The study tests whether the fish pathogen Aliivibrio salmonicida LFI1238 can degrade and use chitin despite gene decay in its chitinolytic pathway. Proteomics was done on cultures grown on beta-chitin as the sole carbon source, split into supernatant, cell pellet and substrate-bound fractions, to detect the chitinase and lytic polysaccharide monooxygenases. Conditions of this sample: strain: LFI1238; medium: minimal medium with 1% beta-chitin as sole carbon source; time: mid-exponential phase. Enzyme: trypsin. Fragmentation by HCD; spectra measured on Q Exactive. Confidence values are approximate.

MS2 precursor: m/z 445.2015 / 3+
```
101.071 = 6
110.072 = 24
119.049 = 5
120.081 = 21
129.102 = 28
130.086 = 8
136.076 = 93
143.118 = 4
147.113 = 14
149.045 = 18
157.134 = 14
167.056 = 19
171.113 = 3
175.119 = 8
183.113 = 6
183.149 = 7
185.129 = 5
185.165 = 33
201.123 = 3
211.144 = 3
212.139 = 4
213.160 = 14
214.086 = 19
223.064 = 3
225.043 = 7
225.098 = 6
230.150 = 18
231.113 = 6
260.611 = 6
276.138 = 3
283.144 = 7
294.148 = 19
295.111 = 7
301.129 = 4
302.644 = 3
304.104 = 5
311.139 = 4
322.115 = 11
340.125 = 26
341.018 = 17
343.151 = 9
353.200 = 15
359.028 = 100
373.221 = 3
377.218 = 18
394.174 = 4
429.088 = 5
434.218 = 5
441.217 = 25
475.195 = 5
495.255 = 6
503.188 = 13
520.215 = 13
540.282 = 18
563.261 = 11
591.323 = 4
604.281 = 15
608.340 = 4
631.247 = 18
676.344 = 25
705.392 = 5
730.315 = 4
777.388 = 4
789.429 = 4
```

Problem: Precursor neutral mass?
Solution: 1332.583 Da, where the mass equals 3 times (m/z − 1.00728).

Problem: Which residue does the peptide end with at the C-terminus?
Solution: K, that is, lysine.

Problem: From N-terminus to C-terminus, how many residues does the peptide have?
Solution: It has 10 residues.

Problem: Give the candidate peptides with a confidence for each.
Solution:
1. DSHYQVYFM[Oxidation]K, very strong

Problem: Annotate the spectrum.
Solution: 147.11 is y1+, 294.15 is y2+, 441.22 is y3+, 604.28 is y4+, 302.64 is y4++, 340.13 is b3+, 503.19 is b4+, 631.25 is b5+, 730.32 is b6+, 129.10 is y1-H2O+, 130.09 is y1-NH3+, 230.15 is y2-CH4SO+, 276.14 is y2-H2O+, 377.22 is y3-CH4SO+, 540.28 is y4-CH4SO+, 322.12 is b3-H2O+, 475.20 is a4+, 101.07 is immonium Q, 110.07 is immonium H, 120.08 is immonium F, 136.08 is immonium Y

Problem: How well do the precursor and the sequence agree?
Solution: m/z (calc) = 445.2009; error = +1.3 ppm.